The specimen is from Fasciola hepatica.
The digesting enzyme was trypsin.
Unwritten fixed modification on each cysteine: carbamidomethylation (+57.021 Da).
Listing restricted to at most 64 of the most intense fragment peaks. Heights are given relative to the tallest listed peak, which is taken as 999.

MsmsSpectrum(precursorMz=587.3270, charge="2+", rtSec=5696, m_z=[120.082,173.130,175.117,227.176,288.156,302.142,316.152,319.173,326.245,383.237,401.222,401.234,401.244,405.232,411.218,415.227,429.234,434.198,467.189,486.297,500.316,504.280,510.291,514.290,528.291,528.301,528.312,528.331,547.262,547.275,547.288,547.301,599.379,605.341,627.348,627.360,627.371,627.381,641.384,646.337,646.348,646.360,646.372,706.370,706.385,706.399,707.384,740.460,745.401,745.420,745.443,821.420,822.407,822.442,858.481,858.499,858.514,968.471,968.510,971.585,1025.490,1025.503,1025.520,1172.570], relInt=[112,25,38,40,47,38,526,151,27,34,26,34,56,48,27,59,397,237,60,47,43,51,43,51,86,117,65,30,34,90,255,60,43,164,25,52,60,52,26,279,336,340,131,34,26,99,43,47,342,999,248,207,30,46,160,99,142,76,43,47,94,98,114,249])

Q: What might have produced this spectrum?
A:
  SDLIVVLDSGR (99%)

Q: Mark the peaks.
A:
175.117 → y1+
227.176 → int(LI)
288.156 → a3+
302.142 → y3-NH3+
316.152 → b3+
319.173 → y3+
326.245 → int(LIV)
411.218 → b4-H2O+
429.234 → b4+
434.198 → y4+
486.297 → y9++
510.291 → b5-H2O+
528.301 → b5+
547.288 → y5+
599.379 → a6+
627.371 → b6+
646.348 → y6+
740.460 → b7+
745.420 → y7+
858.499 → y8+
971.585 → y9+

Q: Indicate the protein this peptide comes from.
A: Multidrug resistance protein 2 (D915_007347, A0A4E0RJS6), residues 1223 to 1233.

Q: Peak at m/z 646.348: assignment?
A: The peak at m/z 646.348 is the ion y6+, which here means the last 6 residues (VLDSGR), charge 1+.

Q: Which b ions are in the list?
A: b3, b4, b5, b6 and b7.